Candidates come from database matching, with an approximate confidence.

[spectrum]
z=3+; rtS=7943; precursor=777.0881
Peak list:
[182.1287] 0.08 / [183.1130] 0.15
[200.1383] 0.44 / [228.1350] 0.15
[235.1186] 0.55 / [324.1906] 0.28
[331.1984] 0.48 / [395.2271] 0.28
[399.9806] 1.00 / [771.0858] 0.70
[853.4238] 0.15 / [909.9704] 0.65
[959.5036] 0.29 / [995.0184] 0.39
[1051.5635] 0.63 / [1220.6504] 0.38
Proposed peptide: QVLAVIQIEDEHERQPLPSK
Conf.: 90%
Not ruled out: none
Mods: none
Error: -0.6 ppm
Matched intensity: 73%
Observed mass: 2328.242 Da
Peak annotations: y3 = 331.1984; y10 = 1220.6504; y14++ = 853.4238; y15++ = 909.9704; y16++ = 959.5036; y17++ = 995.0184; y18++ = 1051.5635; b2 = 228.1350; b3-NH3 = 324.1906; b4-NH3 = 395.2271; a2 = 200.1383; precursor-H2O+++ = 771.0858

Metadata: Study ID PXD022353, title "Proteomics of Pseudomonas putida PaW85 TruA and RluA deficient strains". Taxonomy: Pseudomonas putida KT2440. Conditions of this sample: strain: PaW85 (KT2440 isogenic); material: whole cells; genotype: truA deletion; medium: M9 glucose + casamino acids; time: mid-log phase. The protease used was trypsin. Mass spectrometer: LTQ Orbitrap XL.